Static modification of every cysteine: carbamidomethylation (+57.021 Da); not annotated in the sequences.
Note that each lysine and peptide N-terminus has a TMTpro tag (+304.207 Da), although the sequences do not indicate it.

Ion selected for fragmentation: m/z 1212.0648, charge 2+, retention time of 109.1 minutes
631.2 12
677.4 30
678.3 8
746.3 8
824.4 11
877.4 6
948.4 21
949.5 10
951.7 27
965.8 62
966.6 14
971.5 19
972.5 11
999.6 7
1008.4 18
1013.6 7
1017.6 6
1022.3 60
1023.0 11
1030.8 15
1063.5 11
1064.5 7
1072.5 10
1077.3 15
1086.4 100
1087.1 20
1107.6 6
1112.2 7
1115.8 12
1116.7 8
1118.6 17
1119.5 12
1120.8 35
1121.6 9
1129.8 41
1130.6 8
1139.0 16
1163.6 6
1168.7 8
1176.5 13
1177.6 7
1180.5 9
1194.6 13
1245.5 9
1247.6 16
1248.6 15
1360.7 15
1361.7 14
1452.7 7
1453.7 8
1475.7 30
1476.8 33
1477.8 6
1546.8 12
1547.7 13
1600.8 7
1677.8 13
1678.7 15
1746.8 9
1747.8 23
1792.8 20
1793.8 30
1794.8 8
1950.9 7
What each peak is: y5 = 631.2, y6 +D = 746.3, y7 +M = 877.4, y8 +A = 948.4, y9 +D = 1063.5, y10 +L = 1176.5, y12 +FE = 1452.7, y14 +FF = 1746.8, b3 +EQD = 677.4, b4 +F = 824.4, b5 +F = 971.5, b6 +F = 1118.6, b7 +E = 1247.6, b8 +L = 1360.7, b9 +D = 1475.7, b10 +A = 1546.8, b11 +M = 1677.8, b12 +D = 1792.8, b13++ +H = 965.8, b14++ +L = 1022.3, b15++ +Q = 1086.4, b16++ +S = 1129.8, b3 iso1 = 678.3, y8 iso1 = 949.5, b5 iso1 = 972.5, y9 iso1 = 1064.5, b6 iso1 = 1119.5, y10 iso1 = 1177.6, b7 iso1 = 1248.6, b8 iso1 = 1361.7, b9 iso1 = 1476.8, b10 iso1 = 1547.7, b11 iso1 = 1678.7
Hits:
* EQDFFFELDAMDHLQSF 99%
Modifications: only the fixed ones; Intensity explained: 64%; Precursor neutral mass: 2422.115 Da

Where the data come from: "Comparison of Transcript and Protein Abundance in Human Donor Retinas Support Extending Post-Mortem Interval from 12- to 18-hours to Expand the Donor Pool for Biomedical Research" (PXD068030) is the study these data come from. Sample from Homo sapiens. Sample details: material: retina (macular punch inferior to fovea); mixed in multiplex: post-mortem interval 12 h and 18 h, 7 donors; fraction: high pH fraction 22% acetonitrile. Cleavage enzyme: trypsin. Tandem mass spectra were obtained on Orbitrap Eclipse by means of CID fragmentation. Low-resolution MS/MS; allow 0.5 m/z on fragment masses.